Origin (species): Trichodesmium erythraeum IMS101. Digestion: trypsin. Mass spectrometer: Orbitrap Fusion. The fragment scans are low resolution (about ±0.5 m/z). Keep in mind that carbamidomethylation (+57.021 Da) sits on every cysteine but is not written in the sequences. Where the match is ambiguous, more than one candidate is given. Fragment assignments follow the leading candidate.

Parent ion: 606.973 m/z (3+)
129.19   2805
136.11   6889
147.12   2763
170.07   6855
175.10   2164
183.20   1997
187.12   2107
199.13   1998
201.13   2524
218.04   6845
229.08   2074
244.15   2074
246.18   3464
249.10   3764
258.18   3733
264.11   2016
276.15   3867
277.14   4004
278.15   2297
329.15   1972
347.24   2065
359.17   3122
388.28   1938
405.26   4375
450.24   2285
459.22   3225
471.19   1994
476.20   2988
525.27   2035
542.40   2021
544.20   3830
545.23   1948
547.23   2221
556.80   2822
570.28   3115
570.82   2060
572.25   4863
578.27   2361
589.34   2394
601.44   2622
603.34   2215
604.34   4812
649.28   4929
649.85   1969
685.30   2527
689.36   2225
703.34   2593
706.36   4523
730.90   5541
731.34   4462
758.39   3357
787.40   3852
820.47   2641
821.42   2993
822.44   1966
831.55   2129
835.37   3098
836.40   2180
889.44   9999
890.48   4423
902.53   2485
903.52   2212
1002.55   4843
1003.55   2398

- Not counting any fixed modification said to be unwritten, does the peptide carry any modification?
  No, none to report.

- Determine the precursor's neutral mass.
  (m/z − 1.00728) × 3 = 1817.897 Da.

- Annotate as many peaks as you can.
  immonium Y (136.11), y1+ (147.12), a2+ (218.04), b2-NH3+ (229.08), b2+ (246.18), y2+ (276.15), b3+ (359.17), y4+ (476.20), y5+ (547.23), y11++ (570.28), y6+ (604.34), y13++ (649.28), y7+ (703.34), y14++ (730.90), y15++ (787.40), y9+ (889.44), y9+ M+1 (890.48), y10+ (1002.55), y10+ M+1 (1003.55)

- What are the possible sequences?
  NMLYGTHIGEVGASLEK (confidence 0.99)

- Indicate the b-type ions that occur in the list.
  b2 and b3.

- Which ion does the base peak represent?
  The ion y9+ gives the peak at m/z 889.44; it corresponds to the last 9 residues (GEVGASLEK), charge 1+.

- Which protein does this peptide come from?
  DSH-like (Tery_3461, Q10YX1), residues 117 to 133.

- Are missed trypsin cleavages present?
  No, none.